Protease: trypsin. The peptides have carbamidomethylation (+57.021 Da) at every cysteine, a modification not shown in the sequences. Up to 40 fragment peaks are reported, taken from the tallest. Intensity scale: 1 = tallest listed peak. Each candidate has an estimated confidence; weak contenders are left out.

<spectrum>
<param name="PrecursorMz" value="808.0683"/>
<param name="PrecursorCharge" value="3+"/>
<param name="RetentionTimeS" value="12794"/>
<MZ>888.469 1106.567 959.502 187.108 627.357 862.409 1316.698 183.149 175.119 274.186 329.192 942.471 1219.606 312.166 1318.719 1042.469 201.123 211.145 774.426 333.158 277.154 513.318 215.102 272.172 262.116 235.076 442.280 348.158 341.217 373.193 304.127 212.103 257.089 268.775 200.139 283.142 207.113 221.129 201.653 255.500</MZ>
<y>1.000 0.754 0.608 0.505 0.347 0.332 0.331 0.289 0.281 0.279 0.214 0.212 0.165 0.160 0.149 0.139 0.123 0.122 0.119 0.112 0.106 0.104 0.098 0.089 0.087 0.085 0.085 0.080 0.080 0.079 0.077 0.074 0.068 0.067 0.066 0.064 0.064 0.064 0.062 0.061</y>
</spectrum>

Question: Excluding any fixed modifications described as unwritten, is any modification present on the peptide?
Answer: Yes. Reportable: oxidation on M6.

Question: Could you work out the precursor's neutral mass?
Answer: The neutral mass is 2421.183 Da, from (m/z − 1.00728) × 3.

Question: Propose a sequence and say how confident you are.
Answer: DVSFSM[Oxidation]IYFPLFANFNALGPR
ID confidence: 99%

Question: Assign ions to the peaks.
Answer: y8 at 888.469, y10 at 1106.567, y9 at 959.502, a2 at 187.108, y6 at 627.357, y12 at 1316.698, internal-PL-CO at 183.149, y1 at 175.119, y3 at 329.192, y9-NH3 at 942.471, y3-NH3 at 312.166, internal-PL at 211.145, y7 at 774.426, internal-FAN at 333.158, internal-IY at 277.154, y5 at 513.318, b2 at 215.102, y2 at 272.172, internal-NF at 262.116, internal-SM[Oxidation] at 235.076, y4 at 442.280, internal-SM[Oxidation]I at 348.158

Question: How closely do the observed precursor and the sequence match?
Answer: Calculated m/z: 808.0682; error: +0.1 ppm.

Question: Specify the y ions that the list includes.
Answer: y1, y2, y3, y4, y5, y6, y7, y8, y9, y10 and y12.